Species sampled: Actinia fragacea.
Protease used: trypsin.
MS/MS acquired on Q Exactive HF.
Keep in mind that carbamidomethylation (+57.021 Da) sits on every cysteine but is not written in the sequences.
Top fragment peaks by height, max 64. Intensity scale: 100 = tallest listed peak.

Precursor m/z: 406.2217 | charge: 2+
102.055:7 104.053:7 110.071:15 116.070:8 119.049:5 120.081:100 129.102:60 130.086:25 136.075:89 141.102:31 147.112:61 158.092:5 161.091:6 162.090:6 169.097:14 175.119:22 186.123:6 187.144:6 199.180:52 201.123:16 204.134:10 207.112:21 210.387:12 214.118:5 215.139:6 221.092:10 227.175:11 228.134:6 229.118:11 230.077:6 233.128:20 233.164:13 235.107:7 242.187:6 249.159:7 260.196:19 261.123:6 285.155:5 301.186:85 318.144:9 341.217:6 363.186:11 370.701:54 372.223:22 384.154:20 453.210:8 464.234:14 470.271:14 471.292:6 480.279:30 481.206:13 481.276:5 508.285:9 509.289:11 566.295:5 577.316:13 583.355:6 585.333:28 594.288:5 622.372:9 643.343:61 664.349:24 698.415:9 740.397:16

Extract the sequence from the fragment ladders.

Neutral precursor mass: 810.429 Da, from m/z 406.2217 at charge 2+.

From a start of water plus a proton (19.018), the y ions read from the C-terminal end:
y1 147.112: +128.094 = K
y2 260.196: +113.084 = L/I
y4 480.279: +220.083 = a gap that may be G + Y (this step gives no order)
y5 643.343: +163.064 = Y
y6 740.397: +97.054 = P
Going from the last y ion to the whole peptide (MH+): 71.04 = A

Sequence with mass gaps: APY<gap 220.083>LK. Each L may be isoleucine.

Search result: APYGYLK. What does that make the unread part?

220.083 = GY (calculated 220.085)
Total: 810.428 Da calculated, 810.429 Da from the precursor.

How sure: near certain, 99%
Annotated peaks: 129.102 -> y(1)-H2O; 130.086 -> y(1)-NH3; 136.075 -> imm. Y; 141.102 -> a(2); 147.112 -> y(1); 169.097 -> b(2); 242.187 -> y(2)-H2O; 260.196 -> y(2); 318.144 -> int(PYG); 370.701 -> y(6)++; 384.154 -> int(YGY); 480.279 -> y(4); 481.206 -> int(PYGY); 594.288 -> int(PYGYL); 643.343 -> y(5); 740.397 -> y(6)